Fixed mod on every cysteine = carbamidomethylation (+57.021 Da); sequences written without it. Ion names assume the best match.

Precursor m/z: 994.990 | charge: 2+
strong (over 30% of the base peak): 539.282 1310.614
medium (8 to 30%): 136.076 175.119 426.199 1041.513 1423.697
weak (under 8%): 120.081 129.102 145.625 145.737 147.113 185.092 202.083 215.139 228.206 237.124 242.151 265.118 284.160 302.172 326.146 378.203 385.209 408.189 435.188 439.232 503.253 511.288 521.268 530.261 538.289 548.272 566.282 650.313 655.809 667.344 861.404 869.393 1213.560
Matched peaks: 175.119 y1, 1041.513 y8, 1213.560 y10, 655.809 y11 2+, 1423.697 y12, 265.118 b2, 566.282 b5, 435.188 b4-H2O, 548.272 b5-H2O, 237.124 a2, 538.289 a5, 215.139 TL internal, 284.160 STL-H2O internal, 302.172 STL internal, 120.081 immonium F, 136.076 immonium Y
Sequence: YTSTLLPGDTW[Trp->Kynurenin]AQQTFR, probability 35%
Neutral mass: 1987.965 Da

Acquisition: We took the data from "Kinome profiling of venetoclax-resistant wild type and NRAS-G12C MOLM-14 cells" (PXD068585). Sample origin: Homo sapiens. The study asks how acute myeloid leukemia cells become resistant to venetoclax and gilteritinib, with RAS pathway stimulation as the suspected cause. Kinome profiling by multiplexed kinase inhibitor bead enrichment compared MOLM-14 cells with wild type or G12C-mutant NRAS, either treatment-naive or venetoclax resistant. Sample conditions: strain: MOLM-14; material: cells; genotype: NRAS G12C; extract: multiplexed kinase inhibitor bead enrichment. Proteins were digested with trypsin. Fragmentation by HCD; spectra measured on Q Exactive HF.